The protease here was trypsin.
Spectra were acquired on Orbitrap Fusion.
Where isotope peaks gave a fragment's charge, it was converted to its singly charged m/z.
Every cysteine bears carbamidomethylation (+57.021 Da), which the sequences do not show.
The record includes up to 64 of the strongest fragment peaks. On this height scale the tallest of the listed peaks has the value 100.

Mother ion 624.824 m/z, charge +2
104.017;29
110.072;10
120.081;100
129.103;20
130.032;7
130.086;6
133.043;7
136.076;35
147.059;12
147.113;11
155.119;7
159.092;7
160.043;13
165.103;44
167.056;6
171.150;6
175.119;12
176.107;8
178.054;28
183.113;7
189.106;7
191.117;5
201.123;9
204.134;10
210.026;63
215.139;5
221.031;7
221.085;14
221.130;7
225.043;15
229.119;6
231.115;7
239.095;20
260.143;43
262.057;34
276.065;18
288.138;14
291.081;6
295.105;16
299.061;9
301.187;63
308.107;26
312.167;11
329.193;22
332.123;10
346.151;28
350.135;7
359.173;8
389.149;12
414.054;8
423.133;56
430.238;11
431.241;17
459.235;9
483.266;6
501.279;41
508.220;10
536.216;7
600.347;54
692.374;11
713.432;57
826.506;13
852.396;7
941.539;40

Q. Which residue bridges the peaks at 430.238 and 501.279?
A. The residue mass of alanine (A) is 71.037, which matches the gap of 71.041.

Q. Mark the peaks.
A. 175.119 (y1 +R); 329.193 (y3 +PG); 430.238 (y4 +T); 501.279 (y5 +A); 600.347 (y6 +V); 713.432 (y7 +L); 826.506 (y8 +I); 941.539 (y9 +D); 308.107 (b2 +FC); 423.133 (b3 +D); 536.216 (b4 +I); 312.167 (y3-NH3); 483.266 (y5-H2O); 508.220 (a4); 389.149 (int CDI); 120.081 (F immonium); 133.043 (C(cam) immonium)

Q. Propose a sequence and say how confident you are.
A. FCDILVATPGR, 99%

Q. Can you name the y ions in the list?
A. y1, y3, y4, y5, y6, y7, y8 and y9.

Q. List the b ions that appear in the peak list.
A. b2, b3 and b4.

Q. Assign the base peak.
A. The annotation at m/z 120.081 is F immonium, which stands for the immonium ion of phenylalanine.